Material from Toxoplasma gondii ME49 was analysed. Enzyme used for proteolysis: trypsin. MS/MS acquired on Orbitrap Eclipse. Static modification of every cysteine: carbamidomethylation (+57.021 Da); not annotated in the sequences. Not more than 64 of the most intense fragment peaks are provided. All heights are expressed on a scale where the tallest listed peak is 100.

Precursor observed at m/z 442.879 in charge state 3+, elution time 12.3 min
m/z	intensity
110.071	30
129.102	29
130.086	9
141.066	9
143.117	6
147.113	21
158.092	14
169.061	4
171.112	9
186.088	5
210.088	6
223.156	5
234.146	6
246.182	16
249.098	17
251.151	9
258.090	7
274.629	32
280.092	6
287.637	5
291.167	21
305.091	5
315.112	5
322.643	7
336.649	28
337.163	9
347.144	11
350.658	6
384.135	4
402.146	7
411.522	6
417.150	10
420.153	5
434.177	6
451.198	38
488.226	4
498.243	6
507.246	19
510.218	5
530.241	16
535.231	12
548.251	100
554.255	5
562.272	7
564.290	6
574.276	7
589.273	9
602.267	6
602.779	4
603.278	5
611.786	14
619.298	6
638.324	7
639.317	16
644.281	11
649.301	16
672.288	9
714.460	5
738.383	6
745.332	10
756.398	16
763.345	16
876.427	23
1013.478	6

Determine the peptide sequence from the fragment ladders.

Precursor m/z 442.879 at 3+ works out to 1325.615 Da neutral mass.

The y-ion series, read from the C-terminus, with a start of 19.018 (water plus a proton):
y1 147.113: +128.095 = K
y2 234.146: +87.033 = S
y3 291.167: +57.021 = G
y5 548.251: +257.084 = possibly C(+57.02) + P, or E + Q (order not shown)
y6 649.301: +101.050 = T
y7 763.345: +114.044 = N
y9 1013.478: +250.133 = possibly H + L/I (order not shown)
The last y ion falls 313.14 short of MH+, which corresponds to a gap that this step does not resolve

b ions: N-terminus first, starting mass one proton (1.007):
b2 186.088: +185.081 = possibly A + N, or G + Q (order not shown)
b4 451.198: +265.110 = possibly H + Q (order not shown)
b5 564.290: +113.092 = L/I
b ion 876.427: +312.137 = a gap that this step does not resolve

The complement of y 1013.478 lies 128.06 from b 186.088: Q
The complement of y 1013.478 lies 137.05 from b 451.198: H
The complement of y 548.251 lies 97.05 from b 876.427: P
The complement of y 291.167 lies 160.04 from b 876.427: C(+57.02)

Combined: <185.081>QHLNTPCGSK. These steps give only the mass of each gap. Mass does not tell L from I, so L stands for either.

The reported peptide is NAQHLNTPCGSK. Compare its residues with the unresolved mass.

Gap 185.081 -> NA (185.080)
The peptide's calculated mass is 1325.615 Da.

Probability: 0.99
Peak identities: y5 548.251; b4 451.198; y5 2+ 274.629; immonium H 110.071; y1-H2O 129.102; b8 876.427; y3 291.167; y1 147.113; y9 2+ 507.246; y7 763.345; y6 649.301; y5-H2O 530.241; a2 158.092; y7-H2O 745.332; y1-NH3 130.086; internal-AQH 337.163; internal-HL 251.151; y10-H2O 2+ 562.272; internal-PC 258.090; internal-PCGS 402.146; y9-H2O 2+ 498.243; y9 1013.478; b5 564.290; y2 234.146; b4-NH3 434.177; internal-CGS 305.091; b9-NH3 2+ 510.218; internal-PCG 315.112; internal-HL-CO 223.156; b2 186.088; b2-NH3 169.061